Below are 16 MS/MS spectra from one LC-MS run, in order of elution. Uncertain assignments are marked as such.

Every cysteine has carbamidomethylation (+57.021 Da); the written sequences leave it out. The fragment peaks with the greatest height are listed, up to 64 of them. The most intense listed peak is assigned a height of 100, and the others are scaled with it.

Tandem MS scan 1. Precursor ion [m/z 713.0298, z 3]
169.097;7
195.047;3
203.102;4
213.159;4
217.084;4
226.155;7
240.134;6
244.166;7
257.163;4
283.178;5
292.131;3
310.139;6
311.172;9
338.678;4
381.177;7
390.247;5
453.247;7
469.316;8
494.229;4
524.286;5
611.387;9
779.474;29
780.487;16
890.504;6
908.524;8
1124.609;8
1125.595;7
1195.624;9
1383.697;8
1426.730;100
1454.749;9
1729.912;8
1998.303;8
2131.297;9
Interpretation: ETPAAAAAATSASEEPAAAPKPK (fairly confident, 90%)
Precursor mass error: -1.1 ppm
Explained intensity: 44%
Neutral mass: 2136.068 Da
Peak assignments: 203.10 a2; 226.16 y2-H2O; 240.13 int. PAA; 244.17 y2; 310.14 b3-H2O; 311.17 int. PAAA; 381.18 b4-H2O; 390.25 y8++; 453.25 int. PAAAAA; 469.32 y4; 611.39 y6; 779.47 y8; 890.50 y9-H2O; 908.52 y9; 1124.61 y11; 1195.62 y12; 1383.70 y14; 1454.75 y15

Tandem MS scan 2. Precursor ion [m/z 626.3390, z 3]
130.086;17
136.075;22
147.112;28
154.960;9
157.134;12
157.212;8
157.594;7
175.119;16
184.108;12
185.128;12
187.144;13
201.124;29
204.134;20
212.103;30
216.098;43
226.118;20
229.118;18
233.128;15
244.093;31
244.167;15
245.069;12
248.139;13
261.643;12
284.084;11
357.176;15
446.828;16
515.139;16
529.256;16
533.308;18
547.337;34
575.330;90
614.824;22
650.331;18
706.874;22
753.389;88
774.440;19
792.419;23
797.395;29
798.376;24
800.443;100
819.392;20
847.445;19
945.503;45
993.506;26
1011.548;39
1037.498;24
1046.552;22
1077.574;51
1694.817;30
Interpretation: FRGTIPQPNIGYGSNKK (fairly confident, 90%)
Precursor mass error: -0.2 ppm
Explained intensity: 39%
Neutral mass: 1875.995 Da
Peak assignments: 130.09 y1-NH3; 136.08 imm. Y; 147.11 y1; 533.31 y5; 547.34 a5; 575.33 b5; 753.39 y7; 800.44 b7; 1011.55 b9; 1077.57 y10

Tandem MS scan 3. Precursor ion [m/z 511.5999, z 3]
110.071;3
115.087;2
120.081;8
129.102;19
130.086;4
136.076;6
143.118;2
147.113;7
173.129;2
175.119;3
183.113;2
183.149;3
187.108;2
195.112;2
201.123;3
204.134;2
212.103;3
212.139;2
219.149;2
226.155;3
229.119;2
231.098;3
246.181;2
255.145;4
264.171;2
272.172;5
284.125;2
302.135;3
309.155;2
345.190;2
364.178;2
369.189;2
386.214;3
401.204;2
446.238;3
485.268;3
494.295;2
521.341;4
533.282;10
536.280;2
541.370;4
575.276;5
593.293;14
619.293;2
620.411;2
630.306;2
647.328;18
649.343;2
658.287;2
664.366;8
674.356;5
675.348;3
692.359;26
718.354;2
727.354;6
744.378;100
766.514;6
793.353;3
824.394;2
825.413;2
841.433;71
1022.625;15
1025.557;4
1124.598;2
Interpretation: KYATEVPPNFNPR (confident, 99%)
Precursor mass error: -0.3 ppm
Explained intensity: 73%
Neutral mass: 1531.778 Da
Peak assignments: 120.08 imm. F; 136.08 imm. Y; 175.12 y1; 195.11 int. PP; 201.12 int. EV-CO; 212.10 int. PN; 229.12 int. EV; 231.10 int. TE; 255.15 y2-NH3; 264.17 a2; 272.17 y2; 284.13 int. ATE-H2O; 302.14 int. ATE; 309.16 int. PPN; 345.19 b3-H2O; 364.18 y6-NH3++; 369.19 y3-NH3; 386.21 y3; 401.20 int. ATEV; 446.24 b4-H2O; 533.28 y4; 575.28 b5-H2O; 593.29 b5; 630.31 y5-NH3; 647.33 y5; 664.37 a6; 674.36 b6-H2O; 692.36 b6; 727.35 y6-NH3; 744.38 y6; 841.43 y7

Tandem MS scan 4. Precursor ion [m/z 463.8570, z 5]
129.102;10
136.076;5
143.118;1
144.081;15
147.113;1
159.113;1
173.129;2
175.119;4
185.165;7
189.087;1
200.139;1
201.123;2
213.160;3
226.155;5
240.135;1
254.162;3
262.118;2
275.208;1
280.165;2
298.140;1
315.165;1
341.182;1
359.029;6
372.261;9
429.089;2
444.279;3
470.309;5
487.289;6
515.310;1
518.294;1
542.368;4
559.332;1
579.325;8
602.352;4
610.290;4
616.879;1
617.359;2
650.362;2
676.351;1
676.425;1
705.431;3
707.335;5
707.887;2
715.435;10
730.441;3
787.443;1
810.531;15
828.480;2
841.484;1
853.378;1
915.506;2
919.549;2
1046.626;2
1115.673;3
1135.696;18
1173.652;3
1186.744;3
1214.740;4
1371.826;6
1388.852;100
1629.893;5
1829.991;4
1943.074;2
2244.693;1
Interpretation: GVSELSISKEEKLQQELNKR (fairly confident, 90%)
Precursor mass error: -0.3 ppm
Explained intensity: 7%
Neutral mass: 2314.249 Da
Peak assignments: 129.10 a2; 175.12 y1; 707.89 y11++; 787.44 y6; 915.51 y7; 1629.89 y13

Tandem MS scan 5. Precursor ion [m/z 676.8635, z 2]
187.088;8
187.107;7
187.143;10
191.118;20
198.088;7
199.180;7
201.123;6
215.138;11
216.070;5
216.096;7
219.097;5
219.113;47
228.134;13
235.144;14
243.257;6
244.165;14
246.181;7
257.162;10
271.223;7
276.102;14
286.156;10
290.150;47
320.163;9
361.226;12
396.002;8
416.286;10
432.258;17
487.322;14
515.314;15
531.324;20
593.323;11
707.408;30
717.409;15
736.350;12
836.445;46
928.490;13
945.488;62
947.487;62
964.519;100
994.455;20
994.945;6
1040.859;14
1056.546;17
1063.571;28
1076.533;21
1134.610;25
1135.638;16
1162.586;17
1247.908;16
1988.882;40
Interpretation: AFAVQEGYAGLVK (confident, 99%)
Precursor mass error: -0.9 ppm
Explained intensity: 49%
Neutral mass: 1351.712 Da
Peak assignments: 191.12 a2; 219.11 b2; 228.13 int. VQ; 246.18 y2; 290.15 b3; 416.29 y4; 487.32 y5; 707.41 y7; 836.45 y8; 947.49 y9-NH3; 964.52 y9; 994.46 b10; 1063.57 y10; 1134.61 y11

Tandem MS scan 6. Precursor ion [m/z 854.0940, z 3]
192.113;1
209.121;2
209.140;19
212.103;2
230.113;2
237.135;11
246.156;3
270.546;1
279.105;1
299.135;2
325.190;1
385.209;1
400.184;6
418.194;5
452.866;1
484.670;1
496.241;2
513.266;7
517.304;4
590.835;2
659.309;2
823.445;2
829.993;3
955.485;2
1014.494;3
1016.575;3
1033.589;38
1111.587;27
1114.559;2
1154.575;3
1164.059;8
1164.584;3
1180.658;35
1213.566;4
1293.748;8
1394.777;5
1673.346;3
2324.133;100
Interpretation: HVPTVSEIENLDDPSRIPEGEAR (tentative, 60%)
Neutral mass: 2559.260 Da
Peak assignments: 209.14 a2; 237.14 b2; 246.16 y2; 385.21 int. PTVS; 659.31 b12-NH3++; 1111.59 y10; 2324.13 y21

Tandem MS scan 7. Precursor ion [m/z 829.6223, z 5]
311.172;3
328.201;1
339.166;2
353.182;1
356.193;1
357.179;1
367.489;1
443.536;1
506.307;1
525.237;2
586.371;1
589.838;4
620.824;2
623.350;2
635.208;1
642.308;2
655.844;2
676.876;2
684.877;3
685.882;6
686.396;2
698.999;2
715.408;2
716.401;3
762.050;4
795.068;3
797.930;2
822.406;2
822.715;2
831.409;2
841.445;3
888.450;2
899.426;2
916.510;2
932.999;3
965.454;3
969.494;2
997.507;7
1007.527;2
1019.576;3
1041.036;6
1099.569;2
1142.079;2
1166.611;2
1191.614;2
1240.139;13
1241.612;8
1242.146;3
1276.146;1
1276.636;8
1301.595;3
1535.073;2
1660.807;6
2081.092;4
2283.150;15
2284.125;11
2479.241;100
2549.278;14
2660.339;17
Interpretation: ENIPETSQVQGGILQAPVSDSEALSSGRDPTKHEALVQR (fairly confident, 90%)
Precursor mass error: -2.0 ppm
Explained intensity: 58%
Neutral mass: 4143.075 Da
Peak assignments: 339.17 b3-H2O; 356.19 int. QVQ; 357.18 b3; 586.37 y5; 589.84 y10++; 642.31 int. PETSQV; 715.41 y6; 716.40 y12-H2O++; 899.43 b8; 933.00 y17++; 1041.04 y19++; 1142.08 y21++; 1191.61 y22++; 1240.14 y23++; 2081.09 y19; 2283.15 y21; 2479.24 y23; 2660.34 y25-H2O

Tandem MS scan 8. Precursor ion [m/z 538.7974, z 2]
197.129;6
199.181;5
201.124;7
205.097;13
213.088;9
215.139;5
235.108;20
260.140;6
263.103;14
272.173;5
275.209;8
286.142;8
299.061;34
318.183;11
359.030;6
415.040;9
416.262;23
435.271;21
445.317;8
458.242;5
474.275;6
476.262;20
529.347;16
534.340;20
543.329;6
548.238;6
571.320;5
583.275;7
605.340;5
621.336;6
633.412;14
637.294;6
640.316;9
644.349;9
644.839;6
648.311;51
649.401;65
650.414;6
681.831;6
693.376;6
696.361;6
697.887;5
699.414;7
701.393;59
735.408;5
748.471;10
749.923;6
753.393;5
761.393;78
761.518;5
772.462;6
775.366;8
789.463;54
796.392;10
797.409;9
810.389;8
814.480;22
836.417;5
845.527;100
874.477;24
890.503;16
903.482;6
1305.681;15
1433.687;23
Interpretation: WTGPSLFIR (fairly confident, 90%)
Precursor mass error: -1.1 ppm
Explained intensity: 10%
Neutral mass: 1075.580 Da
Peak assignments: 260.14 a2; 435.27 y3; 789.46 y7; 890.50 y8

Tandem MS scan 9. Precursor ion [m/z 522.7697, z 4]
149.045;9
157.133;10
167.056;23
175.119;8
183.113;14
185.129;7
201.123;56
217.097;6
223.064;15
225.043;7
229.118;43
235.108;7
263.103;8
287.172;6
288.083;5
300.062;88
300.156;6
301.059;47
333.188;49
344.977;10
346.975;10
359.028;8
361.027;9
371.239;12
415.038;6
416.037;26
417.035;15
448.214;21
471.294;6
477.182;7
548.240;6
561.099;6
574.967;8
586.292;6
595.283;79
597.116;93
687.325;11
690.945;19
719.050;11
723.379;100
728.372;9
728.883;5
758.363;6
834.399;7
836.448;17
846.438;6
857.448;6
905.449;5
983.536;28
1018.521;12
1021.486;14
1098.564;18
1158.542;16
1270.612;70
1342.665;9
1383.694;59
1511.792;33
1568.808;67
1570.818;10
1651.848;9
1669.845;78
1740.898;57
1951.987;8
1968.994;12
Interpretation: FDLGSLLALHGEGSTEEKGK (fairly confident, 90%)
Precursor mass error: -1.8 ppm
Explained intensity: 9%
Neutral mass: 2087.050 Da
Peak assignments: 235.11 a2; 263.10 b2; 728.37 y14++; 1021.49 y10; 1158.54 y11; 1342.67 y13; 1568.81 y15

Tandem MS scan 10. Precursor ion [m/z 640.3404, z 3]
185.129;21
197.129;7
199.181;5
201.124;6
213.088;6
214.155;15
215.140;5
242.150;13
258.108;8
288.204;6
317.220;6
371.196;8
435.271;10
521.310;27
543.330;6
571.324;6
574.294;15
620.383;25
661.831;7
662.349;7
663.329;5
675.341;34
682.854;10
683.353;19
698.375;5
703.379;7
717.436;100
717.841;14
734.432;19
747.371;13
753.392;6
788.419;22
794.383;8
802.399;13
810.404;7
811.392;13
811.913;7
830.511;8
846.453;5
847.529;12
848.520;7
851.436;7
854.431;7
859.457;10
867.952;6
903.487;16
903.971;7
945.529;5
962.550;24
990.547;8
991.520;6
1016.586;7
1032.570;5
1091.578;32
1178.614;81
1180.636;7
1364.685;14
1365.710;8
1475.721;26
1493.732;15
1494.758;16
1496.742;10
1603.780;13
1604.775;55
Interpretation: LALQEWSEDLNGKFLR (confident, 99%)
Precursor mass error: +2.3 ppm
Explained intensity: 49%
Neutral mass: 1917.999 Da
Peak assignments: 185.13 b2; 214.16 int. LQ-CO; 242.15 int. LQ; 258.11 int. QE; 288.20 y2; 435.27 y3; 620.38 y5; 682.85 y11++; 734.43 y6; 747.37 y12++; 802.40 y13-H2O++; 810.40 b7-H2O; 811.39 y13++; 847.53 y7; 867.95 y14++; 945.53 y8-NH3; 962.55 y8; 1091.58 y9; 1178.61 y10; 1364.69 y11; 1475.72 y12-H2O; 1493.73 y12; 1603.78 y13-H2O; 1604.78 y13-NH3

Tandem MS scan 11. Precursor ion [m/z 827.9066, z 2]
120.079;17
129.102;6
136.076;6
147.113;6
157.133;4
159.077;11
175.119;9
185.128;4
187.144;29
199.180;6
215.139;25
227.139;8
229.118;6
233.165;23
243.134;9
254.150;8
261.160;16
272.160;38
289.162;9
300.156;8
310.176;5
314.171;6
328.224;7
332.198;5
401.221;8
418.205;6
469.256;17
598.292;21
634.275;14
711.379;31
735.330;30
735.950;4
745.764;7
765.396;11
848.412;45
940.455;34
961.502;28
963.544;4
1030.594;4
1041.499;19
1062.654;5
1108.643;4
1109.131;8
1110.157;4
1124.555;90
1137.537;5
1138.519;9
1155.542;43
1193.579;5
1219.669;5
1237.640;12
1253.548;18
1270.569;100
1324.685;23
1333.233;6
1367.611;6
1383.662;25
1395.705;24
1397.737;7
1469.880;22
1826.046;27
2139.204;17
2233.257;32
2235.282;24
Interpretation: TGLLDNTNDIEFFR (confident, 99%)
Precursor mass error: -0.7 ppm
Explained intensity: 36%
Neutral mass: 1653.799 Da
Peak assignments: 120.08 imm. F; 159.08 b2; 175.12 y1; 254.15 b3-H2O; 272.16 b3; 469.26 y3; 711.38 y5; 940.46 y7; 1041.50 y8; 1137.54 y9-H2O; 1138.52 y9-NH3; 1155.54 y9; 1253.55 y10-NH3; 1270.57 y10; 1383.66 y11
Probable second peptide in the scan: FLASLYILTSEEGGR (2+, m/z 828.44): 261.16 b2; 289.16 y3; 332.20 b3; 418.21 y4; 634.28 y6; 735.33 y7; 848.41 y8; 1124.56 y10; 1237.64 y11; 1395.71 y13

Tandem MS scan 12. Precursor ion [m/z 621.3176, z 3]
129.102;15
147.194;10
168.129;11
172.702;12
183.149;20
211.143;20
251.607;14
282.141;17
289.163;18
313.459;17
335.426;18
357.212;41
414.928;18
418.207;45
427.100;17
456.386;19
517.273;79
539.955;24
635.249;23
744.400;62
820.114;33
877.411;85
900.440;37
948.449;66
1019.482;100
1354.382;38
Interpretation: [Gln->pyro-Glu]-QVTHALEDAAVNLVEGGR (fairly confident, 90%)
Precursor mass error: -1.1 ppm
Explained intensity: 53%
Neutral mass: 1860.931 Da
Peak assignments: 289.16 y3; 418.21 y4; 517.27 y5; 744.40 y7; 877.41 b8; 948.45 b9; 1019.48 b10

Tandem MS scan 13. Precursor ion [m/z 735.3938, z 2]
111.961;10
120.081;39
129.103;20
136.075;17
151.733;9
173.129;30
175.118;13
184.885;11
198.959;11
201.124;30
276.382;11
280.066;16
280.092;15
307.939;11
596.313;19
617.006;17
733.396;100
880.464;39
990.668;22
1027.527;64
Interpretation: SLIEFFPNIYAR (fairly confident, 90%)
Precursor mass error: +1.1 ppm
Explained intensity: 66%
Neutral mass: 1468.773 Da
Peak assignments: 120.08 imm. F; 136.08 imm. Y; 173.13 a2; 175.12 y1; 201.12 b2; 733.40 y6; 880.46 y7; 1027.53 y8

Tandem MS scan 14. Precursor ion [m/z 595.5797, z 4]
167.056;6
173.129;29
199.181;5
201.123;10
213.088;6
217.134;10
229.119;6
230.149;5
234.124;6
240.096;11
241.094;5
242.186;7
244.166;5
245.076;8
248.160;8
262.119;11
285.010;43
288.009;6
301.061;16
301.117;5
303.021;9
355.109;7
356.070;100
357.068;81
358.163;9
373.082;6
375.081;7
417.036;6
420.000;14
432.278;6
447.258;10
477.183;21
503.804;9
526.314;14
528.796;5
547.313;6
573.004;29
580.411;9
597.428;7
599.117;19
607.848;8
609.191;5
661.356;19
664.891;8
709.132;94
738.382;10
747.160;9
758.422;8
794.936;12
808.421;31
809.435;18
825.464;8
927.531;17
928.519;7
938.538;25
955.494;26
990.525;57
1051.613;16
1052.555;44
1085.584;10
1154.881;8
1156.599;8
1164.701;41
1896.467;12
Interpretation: KKPDLENLLLYPFFNDAITK (confident, 99%)
Precursor mass error: +0.5 ppm
Explained intensity: 24%
Neutral mass: 2378.290 Da
Peak assignments: 230.15 y2-H2O; 248.16 y2; 301.12 int. NDA; 358.16 int. DLE; 432.28 y4; 526.31 b9++; 547.31 y5; 661.36 y6; 808.42 y7; 825.46 b7; 938.54 b8; 955.49 y8; 1051.61 b9; 1052.56 y9; 1164.70 b10

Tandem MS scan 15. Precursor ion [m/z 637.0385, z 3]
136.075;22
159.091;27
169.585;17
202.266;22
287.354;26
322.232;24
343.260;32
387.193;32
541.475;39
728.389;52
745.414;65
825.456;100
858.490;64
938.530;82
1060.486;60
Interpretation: ELRVPTELLIQVIEEK (fairly confident, 90%)
Precursor mass error: +0.3 ppm
Explained intensity: 60%
Neutral mass: 1908.094 Da
Peak assignments: 387.19 y3-H2O; 728.39 y6-NH3; 745.41 y6; 825.46 b7; 858.49 y7; 938.53 b8

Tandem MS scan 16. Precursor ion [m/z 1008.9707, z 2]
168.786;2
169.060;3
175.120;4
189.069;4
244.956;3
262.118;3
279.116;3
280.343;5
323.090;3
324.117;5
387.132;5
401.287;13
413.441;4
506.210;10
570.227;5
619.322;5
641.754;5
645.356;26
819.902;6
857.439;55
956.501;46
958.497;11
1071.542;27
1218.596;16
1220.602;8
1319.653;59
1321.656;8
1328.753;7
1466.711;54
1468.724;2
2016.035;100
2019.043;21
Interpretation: MGTNFFTFDVPDEDLLR (confident, 99%)
Precursor mass error: -1.5 ppm
Explained intensity: 59%
Neutral mass: 2015.927 Da
Peak assignments: 175.12 y1; 189.07 b2; 262.12 a3; 387.13 b4-NH3; 401.29 y3; 645.36 y5; 857.44 y7; 956.50 y8; 1071.54 y9; 1218.60 y10; 1319.65 y11; 1466.71 y12

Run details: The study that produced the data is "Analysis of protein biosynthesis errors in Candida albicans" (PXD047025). Origin (species): Candida albicans. Sample details: strain: T0; genotype: wild type; material: cells; medium: YPD; time: exponential phase (OD 1.0-1.5). Digestion of the proteins employed trypsin. The mass spectrometer used for acquisition was Q Exactive.